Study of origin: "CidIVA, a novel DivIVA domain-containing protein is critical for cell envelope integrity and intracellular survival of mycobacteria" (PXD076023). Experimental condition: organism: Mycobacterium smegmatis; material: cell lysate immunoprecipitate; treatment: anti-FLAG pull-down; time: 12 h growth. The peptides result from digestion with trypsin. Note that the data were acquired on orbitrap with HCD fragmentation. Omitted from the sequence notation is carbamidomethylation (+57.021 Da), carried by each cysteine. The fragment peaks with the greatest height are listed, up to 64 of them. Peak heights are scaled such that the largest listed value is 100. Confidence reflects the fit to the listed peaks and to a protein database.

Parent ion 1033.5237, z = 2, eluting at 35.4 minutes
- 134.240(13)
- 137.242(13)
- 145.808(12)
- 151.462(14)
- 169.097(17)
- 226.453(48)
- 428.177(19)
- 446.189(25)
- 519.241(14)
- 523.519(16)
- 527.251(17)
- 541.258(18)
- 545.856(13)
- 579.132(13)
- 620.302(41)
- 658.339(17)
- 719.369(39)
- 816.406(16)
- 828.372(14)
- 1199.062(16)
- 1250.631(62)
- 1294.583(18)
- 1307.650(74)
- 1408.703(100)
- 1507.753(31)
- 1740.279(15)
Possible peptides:
- LSGTEAVTGPSTFVVTNNGSK 90%
Precursor mass error: +0.0 ppm | Intensity explained: 57% | Bonds covered: 6 of 20 | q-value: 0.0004 | Stretches of unproven order: L1-A6, P10-V14, T16-K21
Peaks accounted for:
ion	m/z
y14	1408.703
y13	1307.650
y12	1250.631
y6	620.302
y7	719.369
y15	1507.753
b6-H2O	541.258
b7	658.339
b9	816.406